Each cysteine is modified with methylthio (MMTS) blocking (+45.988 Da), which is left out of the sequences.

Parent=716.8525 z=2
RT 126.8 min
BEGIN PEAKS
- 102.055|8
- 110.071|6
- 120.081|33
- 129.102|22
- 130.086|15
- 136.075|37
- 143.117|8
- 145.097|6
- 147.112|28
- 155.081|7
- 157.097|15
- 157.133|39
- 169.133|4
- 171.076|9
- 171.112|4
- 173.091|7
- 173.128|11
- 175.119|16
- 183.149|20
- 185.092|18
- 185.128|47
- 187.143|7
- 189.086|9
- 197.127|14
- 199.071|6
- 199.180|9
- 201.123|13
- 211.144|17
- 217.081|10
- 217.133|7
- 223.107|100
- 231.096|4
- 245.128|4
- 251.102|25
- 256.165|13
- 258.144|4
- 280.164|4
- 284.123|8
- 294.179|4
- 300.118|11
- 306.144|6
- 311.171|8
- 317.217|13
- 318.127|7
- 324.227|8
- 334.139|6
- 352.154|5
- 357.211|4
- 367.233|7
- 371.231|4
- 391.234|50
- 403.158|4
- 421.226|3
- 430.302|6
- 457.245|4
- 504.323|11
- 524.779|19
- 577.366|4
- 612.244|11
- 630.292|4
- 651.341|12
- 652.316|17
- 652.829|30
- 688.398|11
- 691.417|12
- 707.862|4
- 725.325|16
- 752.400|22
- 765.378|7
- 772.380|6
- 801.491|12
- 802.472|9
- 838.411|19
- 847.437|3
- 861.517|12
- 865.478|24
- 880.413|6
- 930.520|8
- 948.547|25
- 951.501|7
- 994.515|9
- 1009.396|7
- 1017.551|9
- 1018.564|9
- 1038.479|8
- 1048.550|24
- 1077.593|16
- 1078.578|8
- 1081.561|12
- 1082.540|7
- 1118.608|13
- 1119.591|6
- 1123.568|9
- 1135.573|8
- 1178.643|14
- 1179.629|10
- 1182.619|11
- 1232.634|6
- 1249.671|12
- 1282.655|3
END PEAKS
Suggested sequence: SYTSELTM[Oxidation]LPFK (confidence 0.99)
Mods: oxidation on M8
Calculated mass: 1431.6956 Da
Error: -3.6 ppm
Matched intensity: 38%
Cleavages seen: 10 of 11
Organism: Saccharomyces cerevisiae
Identified fragments:
  102.055 imm. E
  120.081 imm. F
  129.102 y1-H2O
  130.086 y1-NH3
  136.075 imm. Y
  147.112 y1
  223.107 a2
  251.102 b2
  294.179 y2
  300.118 int(TSE-H2O)
  318.127 int(TSE)
  334.139 b3-H2O
  352.154 b3
  391.234 y3
  504.323 y4
  651.341 y5
  688.398 y6-CH4SO
  707.862 precursor-H2O++
  752.400 y6
  801.491 y7-CH4SO
  865.478 y7
  994.515 y8
  1081.561 y9
  1118.608 y10-CH4SO
  1182.619 y10
Looks chimeric with: ALATESGINFLAVK (2+), giving b2 185.128, b3 256.165, y3 317.217, b4 357.211, y4 430.302, y5 577.366, y6 691.417, y8 861.517, y9 948.547, y10 1077.593, y11 1178.643, y12 1249.671

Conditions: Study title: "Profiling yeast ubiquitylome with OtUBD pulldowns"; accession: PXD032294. Source organism: Saccharomyces cerevisiae. Experimental condition: material: whole cell lysate, affinity pulldown eluate; medium: YPD; time: mid-exponential phase. enzyme=trypsin. The peptides were measured on Q Exactive.